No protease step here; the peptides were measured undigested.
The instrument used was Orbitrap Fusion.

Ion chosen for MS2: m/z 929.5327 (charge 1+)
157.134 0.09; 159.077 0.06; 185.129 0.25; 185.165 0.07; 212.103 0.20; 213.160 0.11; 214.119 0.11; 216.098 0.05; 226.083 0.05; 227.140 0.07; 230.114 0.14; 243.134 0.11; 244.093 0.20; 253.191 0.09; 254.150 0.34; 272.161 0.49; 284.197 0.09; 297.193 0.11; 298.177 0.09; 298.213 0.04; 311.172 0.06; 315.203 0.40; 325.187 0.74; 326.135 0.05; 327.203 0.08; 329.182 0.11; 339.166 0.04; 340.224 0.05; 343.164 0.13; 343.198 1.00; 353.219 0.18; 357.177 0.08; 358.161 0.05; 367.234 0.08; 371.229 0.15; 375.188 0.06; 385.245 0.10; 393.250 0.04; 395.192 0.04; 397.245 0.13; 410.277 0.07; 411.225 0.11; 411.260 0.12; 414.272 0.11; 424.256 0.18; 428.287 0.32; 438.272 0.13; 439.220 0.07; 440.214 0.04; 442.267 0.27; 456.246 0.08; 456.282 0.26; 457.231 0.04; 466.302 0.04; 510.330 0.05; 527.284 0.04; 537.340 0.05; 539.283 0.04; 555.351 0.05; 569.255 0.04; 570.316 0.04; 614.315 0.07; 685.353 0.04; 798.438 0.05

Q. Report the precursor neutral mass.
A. Evaluating 1 × (m/z − 1.00728) gives 928.525 Da.

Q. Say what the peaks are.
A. 375.188 y3, 185.129 b2, 272.161 b3, 343.198 b4, 456.282 b5, 555.351 b6, 798.438 b8, 243.134 y2-H2O, 357.177 y3-H2O, 456.246 y4-H2O, 457.231 y4-NH3, 570.316 y5-NH3, 325.187 b4-H2O, 438.272 b5-H2O, 537.340 b6-H2O, 157.134 a2, 315.203 a4, 428.287 a5, 212.103 internal ASA-H2O, 230.114 internal ASA, 284.197 internal AIV, 327.203 internal IVN, 343.164 internal VNE, 371.229 internal SAIV

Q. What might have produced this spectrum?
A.
- IASAIVNEL: 99%

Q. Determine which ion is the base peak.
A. The signal at m/z 343.198 corresponds to b4, namely the first 4 residues (IASA), charge 1+.

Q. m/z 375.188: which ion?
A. The signal at m/z 375.188 is annotated y3: the last 3 residues (NEL), charge 1+.